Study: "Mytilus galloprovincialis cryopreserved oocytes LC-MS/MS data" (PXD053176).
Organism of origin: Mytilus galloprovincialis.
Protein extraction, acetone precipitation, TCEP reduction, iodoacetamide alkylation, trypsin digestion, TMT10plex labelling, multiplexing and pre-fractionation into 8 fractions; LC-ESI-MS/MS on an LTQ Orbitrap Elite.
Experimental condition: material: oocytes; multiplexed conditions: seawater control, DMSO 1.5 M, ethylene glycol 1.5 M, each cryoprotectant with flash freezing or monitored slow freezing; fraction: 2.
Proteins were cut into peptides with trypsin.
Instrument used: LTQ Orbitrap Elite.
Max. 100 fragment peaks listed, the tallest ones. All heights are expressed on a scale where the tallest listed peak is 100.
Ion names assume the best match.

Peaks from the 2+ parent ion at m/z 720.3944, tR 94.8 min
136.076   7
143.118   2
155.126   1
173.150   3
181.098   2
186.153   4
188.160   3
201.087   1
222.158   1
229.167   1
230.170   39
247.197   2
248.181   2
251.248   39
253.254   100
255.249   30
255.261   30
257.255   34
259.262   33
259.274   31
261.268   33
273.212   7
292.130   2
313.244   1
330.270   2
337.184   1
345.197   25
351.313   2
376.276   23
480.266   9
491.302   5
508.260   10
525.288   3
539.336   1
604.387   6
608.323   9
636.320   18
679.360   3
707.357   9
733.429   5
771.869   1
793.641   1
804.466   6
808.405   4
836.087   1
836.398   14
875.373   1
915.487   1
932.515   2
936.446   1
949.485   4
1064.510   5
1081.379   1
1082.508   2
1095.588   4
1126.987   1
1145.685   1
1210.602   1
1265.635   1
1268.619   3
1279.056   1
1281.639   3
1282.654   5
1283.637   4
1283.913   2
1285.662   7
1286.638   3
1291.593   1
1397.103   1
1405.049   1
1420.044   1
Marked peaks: 376.276 = y1 +K[+229.1629] | 491.302 = y2 +D | 604.387 = y3 +L | 733.429 = y4 +E | 804.466 = y5 +A | 1095.588 = y7 +YQ | 345.197 = b1 +[+229.1629]-D | 508.260 = b2 +Y | 636.320 = b3 +Q | 707.357 = b4 +A | 836.398 = b5 +E | 949.485 = b6 +L | 1064.510 = b7 +D | 480.266 = a2 | 608.323 = a3 | 679.360 = a4 | 808.405 = a5 | 136.076 = imm(Y) | 230.170 = whole tag
Candidates, best first: {"[+229.1629]-DYQAELDK[+229.1629]": "firm, 99%"}
Mods: a TMT 6/10/11-plex tag on the N-terminus and a TMT 6/10/11-plex tag on K8; Precursor error: +2.3 ppm; Cleavages seen: 7 of 7; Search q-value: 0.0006; Neutral mass: 1438.774 Da; Order not shown by the fragments: none